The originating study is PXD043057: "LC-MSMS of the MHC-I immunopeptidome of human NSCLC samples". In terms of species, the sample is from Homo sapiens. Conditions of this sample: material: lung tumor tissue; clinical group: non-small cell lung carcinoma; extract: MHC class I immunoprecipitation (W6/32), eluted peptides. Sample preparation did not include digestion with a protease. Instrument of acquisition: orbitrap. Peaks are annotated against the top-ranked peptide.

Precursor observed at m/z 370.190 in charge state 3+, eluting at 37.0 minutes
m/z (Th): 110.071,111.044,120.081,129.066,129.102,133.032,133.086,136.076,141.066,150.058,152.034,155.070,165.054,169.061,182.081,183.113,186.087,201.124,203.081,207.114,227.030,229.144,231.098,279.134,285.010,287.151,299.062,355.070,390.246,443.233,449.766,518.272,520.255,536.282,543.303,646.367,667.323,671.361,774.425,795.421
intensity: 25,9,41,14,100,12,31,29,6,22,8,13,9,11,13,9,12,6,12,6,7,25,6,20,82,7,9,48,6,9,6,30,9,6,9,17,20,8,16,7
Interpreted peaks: Imm-F = 120.081, y1 = 150.058, y5 = 667.323, b2 = 186.087, b2-17 = 169.061, y4 = 520.255, y6 = 795.421
Assignment: GQQKFRVDM (prob. 0.99)
Formula: C47H77N15O14S | Monoisotopic mass: 1107.5495 Da | Backbone bonds with an ion: 5 of 8 | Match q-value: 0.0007 | Species: Homo sapiens | Measured neutral mass: 1107.548 Da | Stretches of unproven order: G1-Q2, R6-D8